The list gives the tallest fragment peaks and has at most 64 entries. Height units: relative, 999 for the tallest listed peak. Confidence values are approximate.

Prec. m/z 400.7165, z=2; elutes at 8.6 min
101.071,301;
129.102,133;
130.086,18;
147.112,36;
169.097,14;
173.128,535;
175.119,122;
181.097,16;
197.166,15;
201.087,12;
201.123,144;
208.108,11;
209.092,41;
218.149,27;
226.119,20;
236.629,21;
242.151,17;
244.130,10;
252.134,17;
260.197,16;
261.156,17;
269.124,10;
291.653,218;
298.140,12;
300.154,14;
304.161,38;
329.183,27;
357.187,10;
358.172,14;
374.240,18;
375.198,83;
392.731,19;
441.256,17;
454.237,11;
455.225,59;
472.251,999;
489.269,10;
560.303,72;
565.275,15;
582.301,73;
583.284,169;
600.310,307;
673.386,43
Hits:
- SLQPAER, 0.99
PTMs: none
Theoretical neutral mass: 799.4188 Da
Share of listed intensity explained: 85%
Bond coverage: 5 of 6
From protein: Glutamine--tRNA ligase (glnS, B2UNE7)
Taxon: Akkermansia muciniphila
Matched peaks:
101.071 Q immonium
169.097 int PA
173.128 a2
175.119 y1
201.087 int AE
201.123 b2
226.119 int QP
236.629 y4++
242.151 int LQ
291.653 y5-H2O++
298.140 int PAE
304.161 y2
329.183 b3
357.187 y3-H2O
358.172 y3-NH3
375.198 y3
454.237 y4-H2O
455.225 y4-NH3
472.251 y4
582.301 y5-H2O
583.284 y5-NH3
600.310 y5
Further peaks fit a co-eluting peptide: KIADLNK (2+), giving y1 147.112, y2 261.156, y3 374.240, y4 489.269, y5 560.303, y6 673.386

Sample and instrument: Sample from Akkermansia muciniphila ATCC BAA-835. Experimental condition: strain: MucT (ATCC BAA-835); material: cells; medium: basal medium; treatment: vehicle control; time: 21 h. Proteolytic enzyme: trypsin. Spectra from Orbitrap Exploris 480, fragmentation method HCD.